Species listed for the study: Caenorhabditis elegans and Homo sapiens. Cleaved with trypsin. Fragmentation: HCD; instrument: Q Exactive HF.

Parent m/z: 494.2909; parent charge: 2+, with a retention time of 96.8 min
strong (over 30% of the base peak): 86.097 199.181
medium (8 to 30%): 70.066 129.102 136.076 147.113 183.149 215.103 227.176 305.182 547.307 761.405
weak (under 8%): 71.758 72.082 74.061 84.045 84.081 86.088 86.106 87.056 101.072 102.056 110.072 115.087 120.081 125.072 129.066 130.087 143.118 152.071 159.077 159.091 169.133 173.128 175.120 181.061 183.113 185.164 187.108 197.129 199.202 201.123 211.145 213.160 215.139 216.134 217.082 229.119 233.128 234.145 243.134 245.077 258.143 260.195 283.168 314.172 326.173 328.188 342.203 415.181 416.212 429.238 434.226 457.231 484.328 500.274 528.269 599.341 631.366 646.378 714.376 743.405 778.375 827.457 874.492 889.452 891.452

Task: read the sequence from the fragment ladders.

The precursor at m/z 494.2909 with charge 2+ has a neutral mass of 986.567 Da.

y ladder (C-terminus first), start = water + proton (19.018):
y1 147.113: +128.095 = K
y2 234.145: +87.032 = S
y3 305.182: +71.037 = A
y4 434.226: +129.044 = E
y5 547.307: +113.081 = L/I
y6 646.378: +99.071 = V
y7 761.405: +115.027 = D
y8 874.492: +113.087 = L/I
Difference between MH+ and the last y ion: 113.08 = L/I

b ions read from the N-terminal end; the starting point is a proton (1.007):
b2 227.176: +226.169 = perhaps L/I + L/I
b3 342.203: +115.027 = D

The matching peptide is LLDVLEASK; 986.565 Da is its calculated mass. The ladders do not distinguish L from I.

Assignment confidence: very strong, 99%
Ions assigned: imm(V) at 72.082, imm(E-18) at 84.045, imm(K-17) at 84.081, imm(L/I) at 86.097, imm(E) at 102.056, y1-18 at 129.102, y1-17 at 130.087, y1 at 147.113, int. AS at 159.077, int. VL-28 at 185.164, int. DV-28 at 187.108, a2 at 199.181, int. LD-28 at 201.123, int. VL at 213.160, int. DV at 215.103, int. LE-28 at 215.139, y2-18 at 216.134, b2 at 227.176, int. LD at 229.119, y2 at 234.145, int. LE at 243.134, y3 at 305.182, int. LEA at 314.172, int. LDV at 328.188, b3 at 342.203, y4-18 at 416.212, y8-17^2+ at 429.238, y4 at 434.226, int. DVLE at 457.231, y5 at 547.307, y6 at 646.378, y7 at 761.405, y8 at 874.492